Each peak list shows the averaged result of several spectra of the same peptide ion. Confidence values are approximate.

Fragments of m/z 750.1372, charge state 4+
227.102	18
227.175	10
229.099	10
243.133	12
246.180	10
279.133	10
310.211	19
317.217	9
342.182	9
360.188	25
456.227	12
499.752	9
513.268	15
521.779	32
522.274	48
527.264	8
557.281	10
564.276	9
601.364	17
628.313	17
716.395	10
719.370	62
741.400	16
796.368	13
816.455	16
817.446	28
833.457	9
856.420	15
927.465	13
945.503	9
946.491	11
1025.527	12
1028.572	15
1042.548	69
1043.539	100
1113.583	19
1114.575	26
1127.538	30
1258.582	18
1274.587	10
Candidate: GQPMLNTAIDAAEMILTLAPETN[+0.9840]GQVAVK - about even, 55%; GQPMLN[+0.9840]TAIDAAEMILTLAPETNGQVAVK - less likely, 35%
Peaks accounted for (top candidate): 246.180: y2 +VK, 317.217: y3 +A, 601.364: y6 +GQV, 716.395: y7 +N[+0.9840], 817.446: y8 +T, 946.491: y9 +E, 1043.539: y10 +P, 522.274: y10(2+), 1114.575: y11 +A, 527.264: b5, 1025.527: y10-H2O, 513.268: y10-H2O(2+), 796.368: b8-NH3, 342.182: internal-PML, 456.227: internal-PMLN, 557.281: internal-PMLNT, 628.313: internal-PMLNTA

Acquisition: Sample organism: Escherichia coli. The data were collected using HCD fragmentation.